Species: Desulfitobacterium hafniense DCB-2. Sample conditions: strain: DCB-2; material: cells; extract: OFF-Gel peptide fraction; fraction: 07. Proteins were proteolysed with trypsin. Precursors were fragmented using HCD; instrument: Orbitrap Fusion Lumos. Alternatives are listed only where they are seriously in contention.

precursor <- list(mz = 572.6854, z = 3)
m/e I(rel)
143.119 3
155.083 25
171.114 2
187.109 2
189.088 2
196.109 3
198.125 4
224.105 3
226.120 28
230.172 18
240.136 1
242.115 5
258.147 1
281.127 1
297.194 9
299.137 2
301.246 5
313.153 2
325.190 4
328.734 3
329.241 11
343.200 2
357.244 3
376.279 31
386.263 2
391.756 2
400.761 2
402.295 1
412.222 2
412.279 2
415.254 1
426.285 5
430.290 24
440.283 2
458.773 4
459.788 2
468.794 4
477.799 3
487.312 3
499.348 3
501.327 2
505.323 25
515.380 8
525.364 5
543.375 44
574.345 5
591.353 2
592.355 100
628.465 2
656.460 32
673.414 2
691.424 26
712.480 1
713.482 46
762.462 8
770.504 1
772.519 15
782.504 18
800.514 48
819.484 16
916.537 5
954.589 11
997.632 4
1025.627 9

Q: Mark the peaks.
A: 143.12 (internal-LG-CO) | 155.08 (internal-PG) | 171.11 (internal-LG) | 187.11 (internal-VS) | 224.11 (internal-GSP-H2O) | 226.12 (internal-PGA) | 230.17 (cleaved tag) | 240.14 (internal-LGS-H2O) | 242.12 (internal-GSP) | 258.15 (internal-LGS) | 299.14 (internal-GSPG) | 301.25 (a(1)) | 313.15 (internal-SPGA) | 325.19 (internal-PGAV) | 329.24 (b(1)) | 376.28 (y(1)) | 402.30 (a(2)) | 412.22 (internal-PGAVS) | 412.28 (b(2)-H2O) | 430.29 (b(2)) | 458.77 (y(7)^2) | 487.31 (y(2)-H2O) | 505.32 (y(2)) | 515.38 (a(3)) | 525.36 (b(3)-H2O) | 543.38 (b(3)) | 574.35 (y(3)-H2O) | 592.36 (y(3)) | 628.47 (a(4)) | 656.46 (b(4)) | 673.41 (y(4)-H2O) | 691.42 (y(4)) | 713.48 (b(5)) | 762.46 (y(5)) | 772.52 (a(6)) | 782.50 (b(6)-H2O) | 800.51 (b(6)) | 819.48 (y(6)) | 916.54 (y(7)) | 954.59 (b(8)) | 997.63 (a(9)) | 1025.63 (b(9))

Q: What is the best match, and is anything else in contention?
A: (tmt)-VTILGSPGAVSEK(tmt) - confident

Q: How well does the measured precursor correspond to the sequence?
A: Referenced to the computed m/z of 572.6818, the error is +6.3 ppm.

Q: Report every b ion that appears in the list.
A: b1, b2, b3, b4, b5, b6, b8 and b9.

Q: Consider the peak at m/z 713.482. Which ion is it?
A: The identity of the m/z 713.482 peak is b(5): the first 5 residues (VTILG), charge 1+.

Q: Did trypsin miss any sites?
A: Missed sites: 0.